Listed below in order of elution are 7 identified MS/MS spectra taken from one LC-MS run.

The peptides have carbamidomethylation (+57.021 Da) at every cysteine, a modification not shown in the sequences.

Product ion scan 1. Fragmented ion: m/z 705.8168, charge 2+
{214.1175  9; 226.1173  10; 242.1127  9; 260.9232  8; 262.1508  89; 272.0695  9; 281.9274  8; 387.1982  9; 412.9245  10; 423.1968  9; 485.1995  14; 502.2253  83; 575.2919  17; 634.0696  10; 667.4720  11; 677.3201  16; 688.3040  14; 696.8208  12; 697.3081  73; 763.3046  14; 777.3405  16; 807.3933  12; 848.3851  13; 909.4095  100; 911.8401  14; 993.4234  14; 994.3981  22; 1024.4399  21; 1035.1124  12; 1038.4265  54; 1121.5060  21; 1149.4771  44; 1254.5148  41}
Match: RTEDTCLGSESR
P(correct): 90%
Elemental formula: C53H91N19O24S; Monoisotopic mass: 1409.6205 Da; Precursor error: -1.0 ppm; Explained intensity: 59%; Observed mass: 1409.619 Da; Order not shown by the fragments: T2-E3, T5-C6, L7-E10, S11-R12
Ion assignments: y2 = 262.1508; y8 = 909.4095; y9 = 1024.4399; y11 = 1254.5148; b3 = 387.1982; b4 = 502.2253; b6 = 763.3046; b10 = 1149.4771; b4-NH3 = 485.1995; precursor-NH3++ = 697.3081

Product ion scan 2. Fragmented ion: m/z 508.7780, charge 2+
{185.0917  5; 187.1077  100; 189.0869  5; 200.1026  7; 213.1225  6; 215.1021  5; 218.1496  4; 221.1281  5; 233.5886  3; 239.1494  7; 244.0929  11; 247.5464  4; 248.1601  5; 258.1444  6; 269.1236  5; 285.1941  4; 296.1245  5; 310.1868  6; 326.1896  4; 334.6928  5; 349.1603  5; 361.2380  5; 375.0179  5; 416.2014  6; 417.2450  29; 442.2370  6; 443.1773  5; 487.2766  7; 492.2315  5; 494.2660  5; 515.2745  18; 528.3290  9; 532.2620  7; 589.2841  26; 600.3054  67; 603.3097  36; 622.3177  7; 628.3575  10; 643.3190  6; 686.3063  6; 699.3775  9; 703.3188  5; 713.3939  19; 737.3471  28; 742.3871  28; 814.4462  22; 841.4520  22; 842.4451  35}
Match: SAVRADLER
P(correct): 99%
Elemental formula: C41H73N15O15; Monoisotopic mass: 1015.5411 Da; Precursor error: +0.4 ppm; Explained intensity: 33%; Observed mass: 1015.541 Da; Order not shown by the fragments: S1-V3, A5-D6, E8-R9
Ion assignments: y3 = 417.2450; y5 = 603.3097; b3 = 258.1444; b6 = 600.3054; b7 = 713.3939; y6-NH3 = 742.3871; y7-NH3 = 841.4520; int(VRAD) = 442.2370

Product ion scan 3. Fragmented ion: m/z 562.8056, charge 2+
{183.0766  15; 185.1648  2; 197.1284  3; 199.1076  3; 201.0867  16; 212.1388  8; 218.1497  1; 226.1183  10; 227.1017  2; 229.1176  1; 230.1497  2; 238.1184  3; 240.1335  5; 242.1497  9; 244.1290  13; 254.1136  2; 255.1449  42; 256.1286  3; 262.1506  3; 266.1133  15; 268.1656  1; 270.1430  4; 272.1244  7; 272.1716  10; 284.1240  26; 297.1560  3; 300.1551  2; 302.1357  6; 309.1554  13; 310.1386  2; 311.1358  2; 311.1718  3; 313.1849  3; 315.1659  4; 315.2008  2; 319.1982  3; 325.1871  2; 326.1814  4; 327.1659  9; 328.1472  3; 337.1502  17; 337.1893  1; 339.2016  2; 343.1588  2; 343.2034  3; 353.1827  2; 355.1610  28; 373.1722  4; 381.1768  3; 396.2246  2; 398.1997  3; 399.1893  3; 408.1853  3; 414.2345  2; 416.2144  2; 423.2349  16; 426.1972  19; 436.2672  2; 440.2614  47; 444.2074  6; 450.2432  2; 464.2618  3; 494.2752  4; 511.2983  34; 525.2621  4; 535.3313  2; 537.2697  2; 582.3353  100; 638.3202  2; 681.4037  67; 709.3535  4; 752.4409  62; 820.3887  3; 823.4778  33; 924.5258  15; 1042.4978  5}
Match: EATAAVAAPAPR
P(correct): 99%
Elemental formula: C48H81N15O16; Monoisotopic mass: 1123.5986 Da; Precursor error: -1.7 ppm; Explained intensity: 79%; Observed mass: 1123.597 Da; Order not shown by the fragments: E1-A2, P9-A10, P11-R12
Ion assignments: y2 = 272.1716; y4 = 440.2614; y5 = 511.2983; y6 = 582.3353; y7 = 681.4037; y8 = 752.4409; y9 = 823.4778; y10 = 924.5258; b2 = 201.0867; b3 = 302.1357; b4 = 373.1722; b5 = 444.2074; y2-NH3 = 255.1449; y3-NH3 = 326.1814; y4-NH3 = 423.2349; y5-NH3 = 494.2752; b2-H2O = 183.0766; b3-H2O = 284.1240; b4-H2O = 355.1610; b5-H2O = 426.1972; b6-H2O = 525.2621; a5 = 416.2144; int(ATA-H2O) = 226.1183; int(AAP) = 240.1335; int(AAV) = 242.1497; int(ATA) = 244.1290; int(AAPA) = 311.1718; int(AAVA) = 313.1849; int(ATAA) = 315.1659; int(APAP) = 337.1893; int(VAAP) = 339.2016

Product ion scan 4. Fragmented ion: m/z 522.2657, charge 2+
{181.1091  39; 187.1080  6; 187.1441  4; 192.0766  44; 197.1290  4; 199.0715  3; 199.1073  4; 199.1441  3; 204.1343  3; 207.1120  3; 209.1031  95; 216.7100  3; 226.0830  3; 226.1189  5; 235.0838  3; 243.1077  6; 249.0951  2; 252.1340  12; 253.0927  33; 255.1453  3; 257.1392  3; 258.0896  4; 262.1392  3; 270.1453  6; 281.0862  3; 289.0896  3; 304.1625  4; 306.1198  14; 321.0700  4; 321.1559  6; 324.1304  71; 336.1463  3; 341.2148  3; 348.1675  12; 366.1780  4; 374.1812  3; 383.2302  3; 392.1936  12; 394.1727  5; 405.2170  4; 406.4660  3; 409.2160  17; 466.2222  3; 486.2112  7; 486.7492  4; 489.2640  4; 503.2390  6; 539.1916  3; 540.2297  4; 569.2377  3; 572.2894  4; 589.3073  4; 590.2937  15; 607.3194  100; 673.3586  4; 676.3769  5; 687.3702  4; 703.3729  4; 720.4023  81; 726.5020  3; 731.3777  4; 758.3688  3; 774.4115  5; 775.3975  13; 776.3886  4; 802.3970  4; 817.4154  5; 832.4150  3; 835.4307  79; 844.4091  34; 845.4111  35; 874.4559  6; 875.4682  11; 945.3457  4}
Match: AHDLPTAYR
P(correct): 99%
Elemental formula: C46H70N14O14; Monoisotopic mass: 1042.5196 Da; Precursor error: -2.6 ppm; Explained intensity: 65%; Observed mass: 1042.517 Da; Order not shown by the fragments: P5-T6, A7-R9
Ion assignments: y3 = 409.2160; y5 = 607.3194; y5++ = 304.1625; y6 = 720.4023; y7 = 835.4307; y8++ = 486.7492; b2 = 209.1031; b3 = 324.1304; y2-NH3 = 321.1559; y3-NH3 = 392.1936; y5-H2O = 589.3073; y5-NH3 = 590.2937; y6-NH3 = 703.3729; y7-H2O = 817.4154; b3-H2O = 306.1198; a2 = 181.1091; int(PT) = 199.1073; int(PTA-H2O) = 252.1340; int(HD) = 253.0927; int(PTA) = 270.1453; int(HDL) = 366.1780; int(LPTA) = 383.2302

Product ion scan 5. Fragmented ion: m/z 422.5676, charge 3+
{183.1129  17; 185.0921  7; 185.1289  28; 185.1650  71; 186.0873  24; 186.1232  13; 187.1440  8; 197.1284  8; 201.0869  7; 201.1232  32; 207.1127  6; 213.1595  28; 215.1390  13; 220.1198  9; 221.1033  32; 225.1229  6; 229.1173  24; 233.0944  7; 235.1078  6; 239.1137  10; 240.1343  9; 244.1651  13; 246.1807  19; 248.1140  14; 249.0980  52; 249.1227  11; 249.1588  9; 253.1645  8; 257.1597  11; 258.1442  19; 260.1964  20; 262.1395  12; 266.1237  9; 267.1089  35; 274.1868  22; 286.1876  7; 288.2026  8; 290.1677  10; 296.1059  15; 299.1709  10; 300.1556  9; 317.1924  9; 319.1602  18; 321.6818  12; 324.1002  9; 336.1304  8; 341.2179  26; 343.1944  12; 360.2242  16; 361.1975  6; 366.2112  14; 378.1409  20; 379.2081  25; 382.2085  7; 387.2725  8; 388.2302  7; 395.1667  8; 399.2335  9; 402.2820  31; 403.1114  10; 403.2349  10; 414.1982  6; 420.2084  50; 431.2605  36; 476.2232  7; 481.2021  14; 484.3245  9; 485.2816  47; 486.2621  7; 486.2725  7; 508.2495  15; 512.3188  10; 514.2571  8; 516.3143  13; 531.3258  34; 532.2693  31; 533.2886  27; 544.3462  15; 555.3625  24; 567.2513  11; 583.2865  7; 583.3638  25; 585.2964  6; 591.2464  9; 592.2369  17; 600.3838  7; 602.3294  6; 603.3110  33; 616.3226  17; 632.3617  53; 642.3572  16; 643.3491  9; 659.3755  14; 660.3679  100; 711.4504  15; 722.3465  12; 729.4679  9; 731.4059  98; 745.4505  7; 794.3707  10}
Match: LQHEVDLANVK
P(correct): 90%
Elemental formula: C55H92N16O18; Monoisotopic mass: 1264.6776 Da; Precursor error: +2.7 ppm; Explained intensity: 10%; Observed mass: 1264.681 Da; Order not shown by the fragments: L1-H3, V10-K11
Ion assignments: y2 = 246.1807; y3 = 360.2242; y4 = 431.2605; y5 = 544.3462; y6 = 659.3755; b3 = 379.2081; b4 = 508.2495; b6 = 722.3465; y3-NH3 = 343.1944; b2-NH3 = 225.1229; b3-H2O = 361.1975

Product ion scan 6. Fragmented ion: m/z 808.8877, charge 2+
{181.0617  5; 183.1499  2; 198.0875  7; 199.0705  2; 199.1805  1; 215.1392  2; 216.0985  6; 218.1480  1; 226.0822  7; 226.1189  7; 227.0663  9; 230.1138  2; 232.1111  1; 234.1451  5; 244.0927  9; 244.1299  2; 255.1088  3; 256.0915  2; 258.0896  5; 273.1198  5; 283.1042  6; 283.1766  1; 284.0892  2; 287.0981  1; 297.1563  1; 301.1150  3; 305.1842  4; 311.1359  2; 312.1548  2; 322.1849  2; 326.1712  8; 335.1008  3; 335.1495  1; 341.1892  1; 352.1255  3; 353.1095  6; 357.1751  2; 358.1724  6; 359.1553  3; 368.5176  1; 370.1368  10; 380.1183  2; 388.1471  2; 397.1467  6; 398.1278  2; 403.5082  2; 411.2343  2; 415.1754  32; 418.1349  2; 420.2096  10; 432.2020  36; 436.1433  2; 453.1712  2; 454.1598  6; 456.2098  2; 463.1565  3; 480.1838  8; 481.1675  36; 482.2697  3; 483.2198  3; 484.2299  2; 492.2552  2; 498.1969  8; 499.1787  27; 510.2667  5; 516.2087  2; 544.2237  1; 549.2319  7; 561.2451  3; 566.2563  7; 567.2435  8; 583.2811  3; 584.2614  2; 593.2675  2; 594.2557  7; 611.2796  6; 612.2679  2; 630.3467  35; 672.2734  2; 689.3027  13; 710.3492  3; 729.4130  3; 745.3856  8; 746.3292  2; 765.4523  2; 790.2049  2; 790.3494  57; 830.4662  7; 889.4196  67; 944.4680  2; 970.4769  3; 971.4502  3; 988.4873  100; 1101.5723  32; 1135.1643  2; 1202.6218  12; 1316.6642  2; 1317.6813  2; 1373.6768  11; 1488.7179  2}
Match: QDGNTIVVTQEPCR
P(correct): 99%
Elemental formula: C65H109N21O25S; Monoisotopic mass: 1615.7624 Da; Precursor error: -1.0 ppm; Explained intensity: 64%; Observed mass: 1615.761 Da; Order not shown by the fragments: C13-R14
Ion assignments: y2 = 335.1495; y3 = 432.2020; y4 = 561.2451; y5 = 689.3027; y6 = 790.3494; y7 = 889.4196; y8 = 988.4873; y9 = 1101.5723; y10 = 1202.6218; y11 = 1316.6642; y12 = 1373.6768; y13 = 1488.7179; b2 = 244.0927; b3 = 301.1150; b5 = 516.2087; y3-NH3 = 415.1754; y4-NH3 = 544.2237; y5-NH3 = 672.2734; y8-H2O = 970.4769; b2-H2O = 226.0822; b2-NH3 = 227.0663; b3-H2O = 283.1042; b3-NH3 = 284.0892; b4-H2O = 397.1467; b4-NH3 = 398.1278; b5-H2O = 498.1969; b5-NH3 = 499.1787; b6-H2O = 611.2796; b6-NH3 = 612.2679; b7-H2O = 710.3492; a2 = 216.0985; a3 = 273.1198; int(TI) = 215.1392; int(TQ) = 230.1138; int(PC) = 258.0896; int(DGN) = 287.0981; int(TQE) = 359.1553; int(DGNT) = 388.1471; int(TQEP) = 456.2098

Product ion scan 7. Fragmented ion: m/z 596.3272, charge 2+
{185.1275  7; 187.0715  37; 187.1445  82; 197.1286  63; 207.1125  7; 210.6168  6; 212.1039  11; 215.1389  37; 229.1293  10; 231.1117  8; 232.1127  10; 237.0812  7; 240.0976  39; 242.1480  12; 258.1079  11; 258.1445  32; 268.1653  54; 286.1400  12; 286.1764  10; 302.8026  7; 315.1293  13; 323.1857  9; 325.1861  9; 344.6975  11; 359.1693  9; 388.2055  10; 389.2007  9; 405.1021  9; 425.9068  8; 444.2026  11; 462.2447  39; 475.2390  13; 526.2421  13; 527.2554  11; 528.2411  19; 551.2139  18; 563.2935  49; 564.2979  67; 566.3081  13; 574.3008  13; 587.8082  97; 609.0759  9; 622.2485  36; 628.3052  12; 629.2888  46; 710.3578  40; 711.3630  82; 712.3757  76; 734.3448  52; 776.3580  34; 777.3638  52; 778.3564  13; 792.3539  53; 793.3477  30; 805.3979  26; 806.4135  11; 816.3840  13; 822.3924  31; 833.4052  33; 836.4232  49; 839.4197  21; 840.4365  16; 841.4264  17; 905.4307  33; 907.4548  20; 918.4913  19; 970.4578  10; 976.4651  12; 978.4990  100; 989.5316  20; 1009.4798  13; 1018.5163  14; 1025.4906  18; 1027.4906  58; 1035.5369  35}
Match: RGFNVCVIAR
P(correct): 90%
Elemental formula: C51H86N18O13S; Monoisotopic mass: 1190.6342 Da; Precursor error: +4.7 ppm; Explained intensity: 11%; Observed mass: 1190.640 Da; Order not shown by the fragments: G2-N4, V5-V7, I8-R10
Ion assignments: y9 = 1035.5369; b4 = 475.2390; b7 = 833.4052; y2-NH3 = 229.1293; y9-NH3 = 1018.5163; b7-NH3 = 816.3840; precursor-NH3++ = 587.8082

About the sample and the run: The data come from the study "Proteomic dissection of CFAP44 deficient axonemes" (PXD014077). The biological material was derived from Leishmania mexicana MHOM/GT/2001/U1103. Promastigotes extracted with 1% octylglucoside, then 1M NaCl; flagellar skeletons purified by sucrose gradient centrifugation; FASP tryptic digestion; LC-MS/MS on Q Exactive; label-free quantitation (SINQ). Experimental condition: strain: MHOM/GT/2001/U1103 Cas9 T7; material: flagellar skeletons (axonemes) of promastigotes; genotype: parental (Cas9 T7); extract: detergent- and salt-insoluble flagellar skeleton fraction. Digestion of the proteins employed trypsin. The spectra come from Q Exactive, and fragmentation was by HCD.